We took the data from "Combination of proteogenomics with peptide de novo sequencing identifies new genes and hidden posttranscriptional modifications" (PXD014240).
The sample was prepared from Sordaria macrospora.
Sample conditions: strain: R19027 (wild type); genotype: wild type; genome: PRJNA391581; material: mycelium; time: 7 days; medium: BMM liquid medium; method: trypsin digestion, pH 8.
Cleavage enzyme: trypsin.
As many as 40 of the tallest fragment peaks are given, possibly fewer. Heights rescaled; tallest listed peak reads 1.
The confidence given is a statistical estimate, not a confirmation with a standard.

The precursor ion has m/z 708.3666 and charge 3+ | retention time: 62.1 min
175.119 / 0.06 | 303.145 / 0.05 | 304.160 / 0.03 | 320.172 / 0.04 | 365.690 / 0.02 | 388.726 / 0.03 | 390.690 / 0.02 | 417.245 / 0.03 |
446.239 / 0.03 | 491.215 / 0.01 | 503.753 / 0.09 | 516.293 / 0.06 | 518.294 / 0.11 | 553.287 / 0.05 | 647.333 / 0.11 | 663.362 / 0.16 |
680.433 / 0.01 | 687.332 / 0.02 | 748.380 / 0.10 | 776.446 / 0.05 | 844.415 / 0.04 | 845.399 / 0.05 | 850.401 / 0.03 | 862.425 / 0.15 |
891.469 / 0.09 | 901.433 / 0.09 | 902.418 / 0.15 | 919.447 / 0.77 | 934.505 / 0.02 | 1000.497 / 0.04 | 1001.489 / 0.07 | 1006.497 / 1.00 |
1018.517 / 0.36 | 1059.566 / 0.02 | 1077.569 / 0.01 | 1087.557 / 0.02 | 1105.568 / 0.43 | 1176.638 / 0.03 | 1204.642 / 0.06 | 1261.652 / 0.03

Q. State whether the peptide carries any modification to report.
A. No, nothing to report.

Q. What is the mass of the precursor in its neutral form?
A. First m/z − 1.00728, then × 3: 2122.078 Da.

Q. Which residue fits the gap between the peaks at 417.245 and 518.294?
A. Subtraction gives 101.049, which matches the residue mass of threonine (T) (101.048).

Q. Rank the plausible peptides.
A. YRPVFLDDVVGNTETIER
Confidence: 0.99

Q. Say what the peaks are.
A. 175.119 = y1+ | 303.145 = b2-NH3+ | 304.160 = y2+ | 320.172 = b2+ | 365.690 = y6-H2O++ | 388.726 = b6++ | 417.245 = y3+ | 446.239 = b7++ | 491.215 = internal-FLDD | 503.753 = b8++ | 516.293 = b4+ | 518.294 = y4+ | 553.287 = b9++ | 647.333 = y5+ | 663.362 = b5+ | 687.332 = internal-PVFLDD | 748.380 = y6+ | 776.446 = b6+ | 844.415 = y7-H2O+ | 845.399 = y7-NH3+ | 862.425 = y7+ | 891.469 = b7+ | 901.433 = y8-H2O+ | 902.418 = y8-NH3+ | 919.447 = y8+ | 1000.497 = y9-H2O+ | 1001.489 = y9-NH3+ | 1006.497 = b8+ | 1018.517 = y9+ | 1077.569 = a9+ | 1087.557 = b9-H2O+ | 1105.568 = b9+ | 1176.638 = a10+ | 1204.642 = b10+ | 1261.652 = b11+

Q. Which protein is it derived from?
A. AAA+ ATPase domain-containing protein (SMACR_03989, A0A8S8ZW07), residues 39 to 56.

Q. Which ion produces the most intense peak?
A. The ion b8+ gives the peak at m/z 1006.497; it corresponds to the first 8 residues (YRPVFLDD), charge 1+.

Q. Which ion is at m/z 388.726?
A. Identity of m/z 388.726: b6++ - the first 6 residues (YRPVFL), charge 2+.

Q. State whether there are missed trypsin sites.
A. Zero.